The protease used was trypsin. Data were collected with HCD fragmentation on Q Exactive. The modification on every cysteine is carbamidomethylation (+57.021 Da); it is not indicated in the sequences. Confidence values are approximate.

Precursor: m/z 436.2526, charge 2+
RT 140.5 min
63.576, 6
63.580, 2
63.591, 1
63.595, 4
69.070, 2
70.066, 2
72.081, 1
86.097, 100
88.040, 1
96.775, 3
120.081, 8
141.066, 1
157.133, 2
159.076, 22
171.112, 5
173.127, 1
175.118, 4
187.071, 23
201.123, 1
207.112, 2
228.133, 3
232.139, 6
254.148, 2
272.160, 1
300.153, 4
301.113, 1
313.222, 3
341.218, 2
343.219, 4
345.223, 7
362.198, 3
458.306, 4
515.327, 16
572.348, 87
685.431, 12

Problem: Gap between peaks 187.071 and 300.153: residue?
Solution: Measured gap 113.082 versus residue mass 113.084: a match to leucine or isoleucine (L/I).

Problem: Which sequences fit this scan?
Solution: DAIGGLIGR
Confidence: very strong, 99%

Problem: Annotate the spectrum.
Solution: {"y1": 175.118, "y2": 232.139, "y3": 345.223, "y4": 458.306, "y5": 515.327, "y6": 572.348, "y7": 685.431, "y7(2+)": 343.219, "b2": 187.071, "b3": 300.153, "a1": 88.040, "a2": 159.076, "a3": 272.160, "IG internal": 171.112, "IGG internal": 228.133, "IGGL internal": 341.218, "imm. L/I": 86.097}